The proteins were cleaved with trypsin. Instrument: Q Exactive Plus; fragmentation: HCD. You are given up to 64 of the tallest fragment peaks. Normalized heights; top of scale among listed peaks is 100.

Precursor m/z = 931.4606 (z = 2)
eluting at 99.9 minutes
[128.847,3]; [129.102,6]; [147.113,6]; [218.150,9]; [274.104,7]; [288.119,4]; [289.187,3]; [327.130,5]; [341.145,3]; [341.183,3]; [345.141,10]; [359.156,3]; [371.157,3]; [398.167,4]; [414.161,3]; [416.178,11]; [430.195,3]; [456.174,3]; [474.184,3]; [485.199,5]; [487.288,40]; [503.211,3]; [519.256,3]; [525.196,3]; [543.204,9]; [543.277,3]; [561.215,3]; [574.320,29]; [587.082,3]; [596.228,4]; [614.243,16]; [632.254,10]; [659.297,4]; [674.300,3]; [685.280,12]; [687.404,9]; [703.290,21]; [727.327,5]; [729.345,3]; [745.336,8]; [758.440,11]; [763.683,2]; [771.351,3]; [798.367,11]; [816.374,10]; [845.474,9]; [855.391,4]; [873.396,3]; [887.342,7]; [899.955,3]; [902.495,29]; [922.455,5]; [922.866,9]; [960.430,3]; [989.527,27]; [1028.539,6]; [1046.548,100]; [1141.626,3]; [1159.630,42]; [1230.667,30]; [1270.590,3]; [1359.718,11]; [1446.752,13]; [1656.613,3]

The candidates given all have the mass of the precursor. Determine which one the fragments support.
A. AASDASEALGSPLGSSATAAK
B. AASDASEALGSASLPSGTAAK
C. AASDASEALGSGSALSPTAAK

Answer: C
The b and y ions that match come to 18 for A, 18 for B and 23 for C.

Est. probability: 0.99
Assignments: {"129.10": "y1-H2O", "147.11": "y1", "218.15": "y2", "274.10": "internal ASD", "288.12": "internal ASE", "289.19": "y3", "327.13": "b4-H2O", "341.18": "internal PTAA", "345.14": "b4", "359.16": "internal ASEA", "398.17": "b5-H2O", "416.18": "b5", "485.20": "b6-H2O", "487.29": "y5", "503.21": "b6", "574.32": "y6", "614.24": "b7-H2O", "632.25": "b7", "685.28": "b8-H2O", "687.40": "y7", "703.29": "b8", "758.44": "y8", "798.37": "b9-H2O", "816.37": "b9", "845.47": "y9", "855.39": "b10-H2O", "873.40": "b10", "902.50": "y10", "922.46": "p-H2O++", "960.43": "b11", "989.53": "y11", "1028.54": "y12-H2O", "1046.55": "y12", "1141.63": "y13-H2O", "1159.63": "y13", "1230.67": "y14", "1270.59": "b15-H2O", "1359.72": "y15", "1446.75": "y16"}